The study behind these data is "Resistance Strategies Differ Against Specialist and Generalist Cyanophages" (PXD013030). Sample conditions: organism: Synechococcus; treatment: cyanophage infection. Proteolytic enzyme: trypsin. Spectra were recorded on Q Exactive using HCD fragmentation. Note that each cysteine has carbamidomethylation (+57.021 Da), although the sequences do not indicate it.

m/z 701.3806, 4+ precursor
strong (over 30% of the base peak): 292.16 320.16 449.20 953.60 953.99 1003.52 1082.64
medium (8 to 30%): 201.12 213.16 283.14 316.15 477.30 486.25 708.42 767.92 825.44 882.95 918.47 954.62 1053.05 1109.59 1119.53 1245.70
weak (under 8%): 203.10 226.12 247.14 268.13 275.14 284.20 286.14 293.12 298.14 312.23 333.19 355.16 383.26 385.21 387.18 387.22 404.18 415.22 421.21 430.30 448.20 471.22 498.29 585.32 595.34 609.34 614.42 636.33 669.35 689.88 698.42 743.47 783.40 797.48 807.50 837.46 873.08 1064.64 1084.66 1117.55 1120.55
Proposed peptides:
1) VTDVAVLVVAADDGVRPQTLEAISHAR, probability 0.99
Modifications: none | Measured neutral mass: 2801.493 Da | Order taken from the database: V1-T2, G14-V15, R16-L20, E21-R27
Annotated peaks:
  201.12 b2+
  213.16 internal-VL
  226.12 internal-PQ
  284.20 internal-AVL
  286.14 internal-DVA
  298.14 b3-H2O+
  312.23 internal-VLV
  316.15 b3+
  383.26 internal-VAVL
  385.21 internal-DVAV
  387.22 a4+
  415.22 b4+
  486.25 b5+
  585.32 b6+
  636.33 y18+++
  669.35 y19+++
  689.88 y12++
  767.92 y14++
  783.40 y7+
  797.48 b8+
  825.44 y15++
  882.95 y16++
  918.47 y17++
  953.99 y18++
  1003.52 y19++
  1053.05 y20++
  1109.59 y21++